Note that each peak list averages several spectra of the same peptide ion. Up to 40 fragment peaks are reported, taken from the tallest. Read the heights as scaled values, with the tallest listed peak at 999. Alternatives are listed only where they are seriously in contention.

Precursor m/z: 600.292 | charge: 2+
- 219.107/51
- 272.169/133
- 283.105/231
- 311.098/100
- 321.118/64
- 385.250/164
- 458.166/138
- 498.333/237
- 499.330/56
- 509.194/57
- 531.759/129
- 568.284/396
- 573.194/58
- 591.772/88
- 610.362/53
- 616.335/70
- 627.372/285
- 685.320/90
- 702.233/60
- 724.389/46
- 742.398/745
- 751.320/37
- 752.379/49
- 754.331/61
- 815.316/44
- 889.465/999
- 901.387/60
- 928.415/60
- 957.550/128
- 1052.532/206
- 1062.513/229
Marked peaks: y2 at 272.17; a2 at 283.11; b2 at 311.10; y3 at 385.25; b3 at 458.17; y4 at 498.33; y4 13C at 499.33; b4-CH4SO at 509.19; parent-CH4SO²⁺ at 568.28; b4 at 573.19; parent-NH3²⁺ at 591.77; y5 at 627.37; b5 at 702.23; y6-H2O at 724.39; y6 at 742.40; b6-CH4SO at 751.32; b6 at 815.32; y7 at 889.47; y8 at 1052.53
Top hit: M[Oxidation]YFDELLPR, probability 0.99
Modifications: oxidation on M1
Molecular formula: C55H82N12O16S
Backbone bonds with an ion: 7 of 8
Protein: Chorismate mutase 1, chloroplastic (CM1, B4FNK8)
Stretches of unproven order: P8-R9

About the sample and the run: Sample: Zea mays. Precursor fragmentation: CID.